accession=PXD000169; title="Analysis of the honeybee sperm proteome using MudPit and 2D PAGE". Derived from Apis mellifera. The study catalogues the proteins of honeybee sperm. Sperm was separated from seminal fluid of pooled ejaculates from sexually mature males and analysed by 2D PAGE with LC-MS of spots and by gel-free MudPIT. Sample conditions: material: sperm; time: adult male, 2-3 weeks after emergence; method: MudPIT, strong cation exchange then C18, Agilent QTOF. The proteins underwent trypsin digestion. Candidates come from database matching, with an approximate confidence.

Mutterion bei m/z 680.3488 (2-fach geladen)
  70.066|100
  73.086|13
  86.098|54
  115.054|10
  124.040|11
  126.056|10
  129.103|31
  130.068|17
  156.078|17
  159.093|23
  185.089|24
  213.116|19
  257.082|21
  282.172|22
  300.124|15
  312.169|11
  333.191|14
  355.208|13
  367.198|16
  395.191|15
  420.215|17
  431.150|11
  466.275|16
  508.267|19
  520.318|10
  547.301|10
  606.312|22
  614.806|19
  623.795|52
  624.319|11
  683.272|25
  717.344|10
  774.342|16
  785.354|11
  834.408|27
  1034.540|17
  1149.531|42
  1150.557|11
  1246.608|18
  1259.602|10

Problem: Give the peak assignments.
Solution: 333.191 y2 +WK | 420.215 y3 +S | 606.312 y4 +W | 834.408 y6 +VE | 1034.540 y8 +SL | 1149.531 y9 +D | 1246.608 y10 +P | 623.795 y10^2 | 129.103 y1-H2O | 717.344 y5-H2O | 614.806 y10-H2O^2 | 395.191 b4-H2O | 508.267 b5-H2O | 70.066 immonium P | 86.098 immonium L/I | 159.093 immonium W

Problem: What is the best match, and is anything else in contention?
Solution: IPDSLVEWSWK, near certain, 99%